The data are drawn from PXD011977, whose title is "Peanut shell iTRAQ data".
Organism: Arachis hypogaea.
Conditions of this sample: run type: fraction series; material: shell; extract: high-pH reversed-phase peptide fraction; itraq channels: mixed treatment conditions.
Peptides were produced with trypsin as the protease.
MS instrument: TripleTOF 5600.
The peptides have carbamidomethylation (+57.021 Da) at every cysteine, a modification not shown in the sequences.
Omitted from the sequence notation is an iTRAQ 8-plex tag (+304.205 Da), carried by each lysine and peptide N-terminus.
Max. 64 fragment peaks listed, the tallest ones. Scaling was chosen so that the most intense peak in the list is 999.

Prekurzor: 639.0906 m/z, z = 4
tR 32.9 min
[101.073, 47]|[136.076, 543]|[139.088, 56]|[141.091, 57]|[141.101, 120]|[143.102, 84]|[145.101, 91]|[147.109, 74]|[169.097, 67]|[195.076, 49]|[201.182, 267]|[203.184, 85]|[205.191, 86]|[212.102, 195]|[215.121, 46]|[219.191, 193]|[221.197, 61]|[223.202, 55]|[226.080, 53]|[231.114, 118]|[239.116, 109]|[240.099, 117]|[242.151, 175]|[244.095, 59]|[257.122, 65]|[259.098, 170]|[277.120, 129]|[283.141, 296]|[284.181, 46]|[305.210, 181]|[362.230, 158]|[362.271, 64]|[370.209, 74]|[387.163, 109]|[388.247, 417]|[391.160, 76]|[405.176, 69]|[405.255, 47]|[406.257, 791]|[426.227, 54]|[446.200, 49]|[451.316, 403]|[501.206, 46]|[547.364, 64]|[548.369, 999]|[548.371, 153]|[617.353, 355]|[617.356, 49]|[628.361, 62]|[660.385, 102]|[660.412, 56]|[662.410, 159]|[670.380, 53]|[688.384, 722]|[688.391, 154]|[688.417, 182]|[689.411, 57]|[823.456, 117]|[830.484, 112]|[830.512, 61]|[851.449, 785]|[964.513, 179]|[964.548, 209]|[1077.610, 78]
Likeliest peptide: TPNAYILQQFENPANPK [0.99]
PTMs: only the fixed ones; Molecular formula: C102[13C]14H181N29[15N]2O33; Residues the ladder does not order: P2-N3, Q8-N12, P13-A14
Peak assignments:
136.076	Y immonium
283.141	internal-PNA
305.210	whole tag
370.209	internal-LQQ
387.163	internal-QFE-18
391.160	internal-FEN
405.176	internal-QFE
406.257	b1
446.200	internal-PNAY
451.316	y1
548.371	y2
617.356	b3
662.410	y3
670.380	b4-18
688.391	b4
823.456	a5
830.512	y5
851.449	b5
964.548	b6
1077.610	b7